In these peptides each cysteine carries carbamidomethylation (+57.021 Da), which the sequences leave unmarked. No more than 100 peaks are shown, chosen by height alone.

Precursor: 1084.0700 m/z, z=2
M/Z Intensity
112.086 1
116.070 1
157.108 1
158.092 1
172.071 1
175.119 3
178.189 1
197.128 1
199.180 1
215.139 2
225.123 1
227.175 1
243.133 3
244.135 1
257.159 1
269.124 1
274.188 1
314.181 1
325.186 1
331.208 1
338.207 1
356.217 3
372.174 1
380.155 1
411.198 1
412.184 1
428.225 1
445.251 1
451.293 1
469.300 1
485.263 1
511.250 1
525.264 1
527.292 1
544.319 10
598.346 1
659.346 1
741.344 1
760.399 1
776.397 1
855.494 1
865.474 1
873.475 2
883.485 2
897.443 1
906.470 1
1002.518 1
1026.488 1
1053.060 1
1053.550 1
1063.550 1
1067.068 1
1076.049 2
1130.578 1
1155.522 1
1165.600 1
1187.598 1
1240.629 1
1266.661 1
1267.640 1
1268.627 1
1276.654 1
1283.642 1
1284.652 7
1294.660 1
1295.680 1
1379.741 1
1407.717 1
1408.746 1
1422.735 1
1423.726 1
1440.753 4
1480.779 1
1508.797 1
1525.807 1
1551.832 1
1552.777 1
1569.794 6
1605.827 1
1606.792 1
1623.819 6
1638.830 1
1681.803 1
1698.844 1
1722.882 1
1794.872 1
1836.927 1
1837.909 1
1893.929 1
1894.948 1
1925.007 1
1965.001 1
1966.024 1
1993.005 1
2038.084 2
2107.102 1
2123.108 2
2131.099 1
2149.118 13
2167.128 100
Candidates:
- EIIIEERPGQELTDVNGVR	99%
Calculated mass: 2166.1281 Da; Backbone bonds with an ion: 18 of 18; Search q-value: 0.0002; Observed mass: 2166.125 Da; Order taken from the database: none
Fragment matches: imm. R-17 at 112.086 | y1-18 at 157.108 | y1-17 at 158.092 | y1 at 175.119 | a2 at 215.139 | b2-18 at 225.123 | b2 at 243.133 | b2 13C at 244.135 | y2-17 at 257.159 | y2 at 274.188 | y3-17 at 314.181 | y3 at 331.208 | b3-18 at 338.207 | b3 at 356.217 | IEE internal at 372.174 | PGQE internal at 412.184 | y4-17 at 428.225 | y4 at 445.251 | b4-18 at 451.293 | b4 at 469.300 | IIEE internal at 485.263 | PGQEL internal at 525.264 | y5-17 at 527.292 | y5 at 544.319 | b5 at 598.346 | y6 at 659.346 | y7 at 760.399 | y14-18^2 at 776.397 | a7 at 855.494 | b7-18 at 865.474 | y8 at 873.475 | b7 at 883.485 | y16^2 at 906.470 | y9 at 1002.518 | y10 at 1130.578 | y11 at 1187.598 | a11 at 1266.661 | b11-18 at 1276.654 | y12 at 1284.652 | b11 at 1294.660 | y13-18 at 1422.735 | y13-17 at 1423.726 | y13 at 1440.753 | b13 at 1508.797 | y14-17 at 1552.777 | y14 at 1569.794 | b14-17 at 1606.792 | b14 at 1623.819 | y15-17 at 1681.803 | y15 at 1698.844 | b15 at 1722.882 | b16 at 1836.927 | y17 at 1925.007 | b18 at 1993.005 | y18 at 2038.084 | prec at 2167.128

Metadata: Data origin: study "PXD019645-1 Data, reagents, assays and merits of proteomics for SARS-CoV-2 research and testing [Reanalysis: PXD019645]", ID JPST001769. Digest: trypsin. Instrument: Orbitrap Fusion Lumos.